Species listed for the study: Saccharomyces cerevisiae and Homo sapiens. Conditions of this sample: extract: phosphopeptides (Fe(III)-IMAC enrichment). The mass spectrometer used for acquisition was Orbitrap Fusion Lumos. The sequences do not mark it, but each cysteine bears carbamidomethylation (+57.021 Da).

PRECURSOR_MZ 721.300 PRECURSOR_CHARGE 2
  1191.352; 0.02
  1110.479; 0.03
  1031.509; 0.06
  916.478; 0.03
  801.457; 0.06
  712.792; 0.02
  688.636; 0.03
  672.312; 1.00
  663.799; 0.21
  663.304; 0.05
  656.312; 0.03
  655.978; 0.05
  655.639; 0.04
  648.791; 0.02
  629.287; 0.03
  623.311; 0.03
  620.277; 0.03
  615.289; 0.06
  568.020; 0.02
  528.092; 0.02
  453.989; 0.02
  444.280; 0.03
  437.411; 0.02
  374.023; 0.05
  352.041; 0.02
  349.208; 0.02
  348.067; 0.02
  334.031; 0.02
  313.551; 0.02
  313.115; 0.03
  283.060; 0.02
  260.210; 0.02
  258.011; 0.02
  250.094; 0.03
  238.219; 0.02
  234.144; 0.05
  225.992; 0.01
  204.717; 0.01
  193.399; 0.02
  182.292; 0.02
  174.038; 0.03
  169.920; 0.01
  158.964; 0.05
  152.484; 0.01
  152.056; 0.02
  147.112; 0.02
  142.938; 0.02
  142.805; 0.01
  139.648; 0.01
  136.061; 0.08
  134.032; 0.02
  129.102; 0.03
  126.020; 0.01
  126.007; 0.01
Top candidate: NS(ph)EDDSNRPISK (99%)
Elemental formula: C53H89N18O27P; Residues the ladder does not order: N1-E3, S6-R8, P9-I10
Ions assigned:
147.112,y1
234.144,y2
444.280,y4
801.457,y7
916.478,y8
1031.509,y9
129.102,y1-H2O
615.289,y11-H3PO4++
313.115,b3-H3PO4
1110.479,b10-H3PO4
672.312,precursor-H3PO4++
712.792,precursor-NH3++